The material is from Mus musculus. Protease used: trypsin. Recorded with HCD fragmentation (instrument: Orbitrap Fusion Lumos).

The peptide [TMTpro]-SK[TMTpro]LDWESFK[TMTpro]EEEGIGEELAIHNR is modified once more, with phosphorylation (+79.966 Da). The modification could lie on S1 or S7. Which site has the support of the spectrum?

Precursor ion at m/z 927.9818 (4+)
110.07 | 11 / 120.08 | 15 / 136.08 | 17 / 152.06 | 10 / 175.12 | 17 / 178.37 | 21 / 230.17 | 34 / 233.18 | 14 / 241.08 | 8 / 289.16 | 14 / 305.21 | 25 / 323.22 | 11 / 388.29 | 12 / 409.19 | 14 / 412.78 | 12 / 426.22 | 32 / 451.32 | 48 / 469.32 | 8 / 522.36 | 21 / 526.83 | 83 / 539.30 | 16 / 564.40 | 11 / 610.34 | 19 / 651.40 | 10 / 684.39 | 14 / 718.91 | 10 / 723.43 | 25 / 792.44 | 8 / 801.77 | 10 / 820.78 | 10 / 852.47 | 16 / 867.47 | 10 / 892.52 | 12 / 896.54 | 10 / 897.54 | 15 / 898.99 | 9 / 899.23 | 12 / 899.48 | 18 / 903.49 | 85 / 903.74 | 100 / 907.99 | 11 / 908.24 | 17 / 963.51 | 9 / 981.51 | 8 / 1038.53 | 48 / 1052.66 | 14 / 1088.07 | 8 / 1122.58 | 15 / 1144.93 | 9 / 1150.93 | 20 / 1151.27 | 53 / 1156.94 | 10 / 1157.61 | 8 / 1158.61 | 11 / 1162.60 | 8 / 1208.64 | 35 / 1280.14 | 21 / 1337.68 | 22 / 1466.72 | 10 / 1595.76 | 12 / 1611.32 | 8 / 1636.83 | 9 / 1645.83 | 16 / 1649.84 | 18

Localization to S7 is in line with b4^2 at 526.83, b6^2 at 684.39 and b4 at 1052.66; localization to S1 is not. The position is S7, as in [TMTpro]-SK[TMTpro]LDWES[Phospho]FK[TMTpro]EEEGIGEELAIHNR.

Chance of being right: 99%
Marked peaks: 903.74 precursor-98^4+i, 903.49 precursor-98^4, 526.83 b4^2, 1038.53 y9, 1208.64 y11, 426.22 y3, 723.43 y6, 305.21 whole tag, 1337.68 y12, 1280.14 y19-98^2, 610.34 y5, 175.12 y1, 852.47 y7, 539.30 y4, 120.08 immonium F, 1122.58 y17-98^2, 409.19 y3-17, 684.39 b6^2, 289.16 y2, 1052.66 b4, 1595.76 y14, 412.78 b2^2, 110.07 immonium H, 1466.72 y13, 718.91 b7-98^2, 963.51 y8-18, 1088.07 y16^2, 792.44 b8-98^2, 469.32 b3^2, 981.51 y8